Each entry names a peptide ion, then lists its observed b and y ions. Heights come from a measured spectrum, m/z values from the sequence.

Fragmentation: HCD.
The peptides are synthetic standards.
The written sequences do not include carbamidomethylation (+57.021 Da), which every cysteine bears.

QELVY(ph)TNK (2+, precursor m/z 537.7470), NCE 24
147.113 5 y1
258.108 18 b2
261.156 4 y2
352.654 11 y5(2+)
362.203 15 y3
371.193 8 b3
409.196 45 y6(2+)
470.261 2 b4
473.718 1 y7(2+)
605.233 100 y4
704.302 53 y5
817.386 42 y6
928.381 2 b7
946.428 3 y7

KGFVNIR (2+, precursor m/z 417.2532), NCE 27
175.119 6 y1
186.124 3 b2
288.203 2 y2
402.246 8 y3
501.314 11 y4
648.383 20 y5
659.388 1 b6
705.404 100 y6

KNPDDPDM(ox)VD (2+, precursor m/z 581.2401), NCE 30
134.045 8 y1
233.113 44 y2
243.145 20 b2
334.156 2 b6(2+)
380.149 5 y3
391.669 16 b7(2+)
455.225 11 b4
465.187 60 b8(2+)
514.721 7 b9(2+)
570.252 55 b5
592.228 16 y5
667.305 1 b6
707.255 2 y6
782.332 62 b7
919.335 11 y8
929.367 100 b8
1028.435 3 b9

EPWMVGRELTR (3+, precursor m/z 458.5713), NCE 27
175.119 4 y1
276.167 1 y2
337.701 2 y5(2+)
366.212 99 y6(2+)
389.251 2 y3
415.746 98 y7(2+)
481.266 100 y8(2+)
518.293 2 y4
574.306 90 y9(2+)
622.832 2 y10(2+)

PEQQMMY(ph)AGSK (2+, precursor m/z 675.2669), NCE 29
147.113 17 y1
227.103 77 b2
234.145 12 y2
291.166 32 y3
355.161 59 b3
362.203 35 y4
434.161 9 y7(2+)
483.220 36 b4
562.219 16 y9(2+)
605.233 55 y5
614.260 17 b5
736.274 73 y6
867.314 100 y7
995.373 16 y8
1059.368 6 b8
1116.389 2 b9
1123.431 11 y9
1203.421 2 b10
1252.474 27 y10